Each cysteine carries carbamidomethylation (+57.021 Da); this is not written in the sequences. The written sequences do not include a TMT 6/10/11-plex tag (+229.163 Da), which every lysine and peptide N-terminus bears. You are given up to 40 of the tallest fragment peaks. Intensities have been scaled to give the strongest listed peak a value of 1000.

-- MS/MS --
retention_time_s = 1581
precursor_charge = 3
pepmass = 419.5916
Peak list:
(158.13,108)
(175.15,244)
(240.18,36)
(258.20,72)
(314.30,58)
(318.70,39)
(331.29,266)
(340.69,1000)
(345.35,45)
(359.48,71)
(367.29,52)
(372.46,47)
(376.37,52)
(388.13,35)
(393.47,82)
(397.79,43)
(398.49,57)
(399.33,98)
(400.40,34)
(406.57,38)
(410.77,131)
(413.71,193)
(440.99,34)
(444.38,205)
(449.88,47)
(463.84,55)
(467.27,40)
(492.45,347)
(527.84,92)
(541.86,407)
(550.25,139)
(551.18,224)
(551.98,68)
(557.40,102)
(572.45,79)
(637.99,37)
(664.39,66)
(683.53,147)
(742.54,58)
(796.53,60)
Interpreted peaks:
158.13  y1-NH3
175.15  y1
258.20  b2++
314.30  y3-NH3
331.29  y3
413.71  prec-H2O+++
444.38  y4
449.88  y8++
463.84  b6++
492.45  b7++
541.86  b8++
557.40  y5
572.45  b3
742.54  y7
796.53  b5-NH3
Best match: ERGQLIGVR (very high)
Elemental formula: C51[13C]4H98N17[15N]O15 | Share of listed intensity explained: 46% | Bonds covered: 8 of 8 | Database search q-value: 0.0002 | Protein: Nebulin-related-anchoring protein (Nrap, Q80XB4)

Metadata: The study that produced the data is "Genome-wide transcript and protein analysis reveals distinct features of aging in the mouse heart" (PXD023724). Sample source (organism): Mus musculus. Experimental condition: strain: Diversity Outbred; material: heart; mixed in run: 10 mice of ages 6, 12 and 18 months, both sexes. The digest was prepared with trypsin. The fragmentation method was CID, and the measurements were made on Orbitrap Fusion. Fragment m/z values are accurate only to about 0.5.